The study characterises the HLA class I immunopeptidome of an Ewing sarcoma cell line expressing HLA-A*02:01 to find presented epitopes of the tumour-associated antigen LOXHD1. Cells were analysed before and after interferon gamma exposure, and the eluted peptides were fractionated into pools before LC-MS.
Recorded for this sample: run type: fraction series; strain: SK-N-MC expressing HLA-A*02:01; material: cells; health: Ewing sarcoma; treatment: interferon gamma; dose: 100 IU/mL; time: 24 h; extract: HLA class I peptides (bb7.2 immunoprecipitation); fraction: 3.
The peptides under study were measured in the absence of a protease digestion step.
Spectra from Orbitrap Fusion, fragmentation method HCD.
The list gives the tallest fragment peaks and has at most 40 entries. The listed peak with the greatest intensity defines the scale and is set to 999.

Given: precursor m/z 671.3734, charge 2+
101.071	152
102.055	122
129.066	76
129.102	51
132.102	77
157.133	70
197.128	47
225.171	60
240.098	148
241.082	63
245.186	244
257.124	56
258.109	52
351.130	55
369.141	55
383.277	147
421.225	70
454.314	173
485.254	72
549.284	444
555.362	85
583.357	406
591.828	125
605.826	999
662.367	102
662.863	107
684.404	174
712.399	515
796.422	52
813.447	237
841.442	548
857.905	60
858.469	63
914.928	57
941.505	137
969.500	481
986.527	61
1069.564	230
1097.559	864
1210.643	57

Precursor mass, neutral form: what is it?
1340.732 Da, from (m/z − 1.00728) × 2.

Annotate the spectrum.
101.071 [imm. Q], 102.055 [imm. E], 132.102 [y1], 240.098 [int EQ-H2O], 245.186 [y2], 257.124 [int QQ], 258.109 [int EQ], 383.277 [b3], 421.225 [b7^2+], 454.314 [b4], 485.254 [b8^2+], 549.284 [b9^2+], 555.362 [a5], 583.357 [b5], 605.826 [b10^2+], 662.367 [p-H2O^2+], 662.863 [p-NH3^2+], 684.404 [a6], 712.399 [b6], 813.447 [a7], 841.442 [b7], 941.505 [a8], 969.500 [b8], 1069.564 [a9], 1097.559 [b9], 1210.643 [b10]

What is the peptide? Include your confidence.
RLLAEEEQQLL
Est. probability: 0.99

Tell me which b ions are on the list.
b3, b4, b5, b6, b7, b8, b9 and b10.

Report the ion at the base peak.
The peak at m/z 605.826 belongs to b10^2+, i.e. the first 10 residues (RLLAEEEQQL), charge 2+.

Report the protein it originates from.
E3 ubiquitin-protein ligase TRIM11 (TRIM11, Q96F44), residues 187 to 197.